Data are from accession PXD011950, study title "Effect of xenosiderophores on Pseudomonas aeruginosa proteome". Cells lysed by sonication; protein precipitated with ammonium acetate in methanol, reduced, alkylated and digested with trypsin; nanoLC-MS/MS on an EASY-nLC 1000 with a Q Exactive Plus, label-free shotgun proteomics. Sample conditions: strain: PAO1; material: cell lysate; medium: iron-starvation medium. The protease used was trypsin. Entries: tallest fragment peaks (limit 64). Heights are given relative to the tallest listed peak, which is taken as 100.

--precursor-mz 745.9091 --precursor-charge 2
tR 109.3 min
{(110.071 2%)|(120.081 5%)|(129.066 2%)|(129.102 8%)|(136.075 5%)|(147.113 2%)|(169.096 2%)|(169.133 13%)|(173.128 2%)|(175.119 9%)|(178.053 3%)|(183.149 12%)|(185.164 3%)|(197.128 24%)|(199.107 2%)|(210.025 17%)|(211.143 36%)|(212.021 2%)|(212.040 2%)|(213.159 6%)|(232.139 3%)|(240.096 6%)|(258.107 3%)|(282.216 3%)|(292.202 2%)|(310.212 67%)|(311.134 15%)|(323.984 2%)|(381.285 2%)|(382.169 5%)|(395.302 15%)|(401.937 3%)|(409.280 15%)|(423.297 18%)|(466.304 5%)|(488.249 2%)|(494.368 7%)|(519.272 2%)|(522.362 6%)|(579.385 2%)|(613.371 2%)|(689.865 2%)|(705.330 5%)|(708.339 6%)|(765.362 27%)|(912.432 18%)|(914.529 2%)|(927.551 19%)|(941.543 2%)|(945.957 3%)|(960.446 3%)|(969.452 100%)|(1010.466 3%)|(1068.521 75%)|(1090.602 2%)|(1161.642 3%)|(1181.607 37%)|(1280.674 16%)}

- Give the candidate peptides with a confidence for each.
  LPVIVGFGGYNAAGR (confident, 99%)

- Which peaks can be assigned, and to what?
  [(120.081, "imm(F)"), (129.066, "internal AG"), (136.075, "imm(Y)"), (169.133, "internal PV-CO"), (175.119, "y1"), (183.149, "a2"), (185.164, "internal VI-CO"), (197.128, "internal PV"), (211.143, "b2"), (213.159, "internal VI"), (232.139, "y2"), (282.216, "a3"), (292.202, "b3-H2O"), (310.212, "b3"), (395.302, "a4"), (409.280, "internal PVIV"), (423.297, "b4"), (466.304, "internal PVIVG"), (494.368, "a5"), (522.362, "b5"), (579.385, "b6"), (613.371, "internal PVIVGF"), (708.339, "y7"), (765.362, "y8"), (912.432, "y9"), (969.452, "y10"), (1068.521, "y11"), (1181.607, "y12"), (1280.674, "y13")]

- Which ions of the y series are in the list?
  y1, y2, y7, y8, y9, y10, y11, y12 and y13.